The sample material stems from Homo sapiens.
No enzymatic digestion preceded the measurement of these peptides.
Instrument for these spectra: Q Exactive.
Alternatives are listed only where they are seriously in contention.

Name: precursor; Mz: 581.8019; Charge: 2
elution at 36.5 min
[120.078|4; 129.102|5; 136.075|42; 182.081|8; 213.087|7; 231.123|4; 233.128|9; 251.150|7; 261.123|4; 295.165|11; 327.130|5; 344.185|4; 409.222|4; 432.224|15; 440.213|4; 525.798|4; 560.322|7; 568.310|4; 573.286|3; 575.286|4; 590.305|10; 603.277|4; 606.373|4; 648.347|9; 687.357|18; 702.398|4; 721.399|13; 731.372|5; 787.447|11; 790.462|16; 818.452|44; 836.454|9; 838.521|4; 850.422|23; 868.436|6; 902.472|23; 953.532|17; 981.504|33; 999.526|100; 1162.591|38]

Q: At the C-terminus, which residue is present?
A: That is tyrosine (Y).

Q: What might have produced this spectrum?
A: YPDNLKHLY (high)

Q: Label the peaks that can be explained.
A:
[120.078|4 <?>; 129.102|5 <?>; 136.075|42 <immonium Y>; 182.081|8 <y1>; 213.087|7 <internal PD>; 231.123|4 <?>; 233.128|9 <a2>; 251.150|7 <internal HL>; 261.123|4 <b2>; 295.165|11 <y2>; 327.130|5 <internal PDN>; 344.185|4 <?>; 409.222|4 <?>; 432.224|15 <y3>; 440.213|4 <internal PDNL>; 525.798|4 <?>; 560.322|7 <y4>; 568.310|4 <internal PDNLK>; 573.286|3 <parent-NH3++>; 575.286|4 <a5>; 590.305|10 <?>; 603.277|4 <b5>; 606.373|4 <?>; 648.347|9 <?>; 687.357|18 <?>; 702.398|4 <?>; 721.399|13 <?>; 731.372|5 <b6>; 787.447|11 <y6>; 790.462|16 <?>; 818.452|44 <?>; 836.454|9 <?>; 838.521|4 <?>; 850.422|23 <b7-H2O>; 868.436|6 <b7>; 902.472|23 <y7>; 953.532|17 <?>; 981.504|33 <?>; 999.526|100 <y8>; 1162.591|38 <parent>]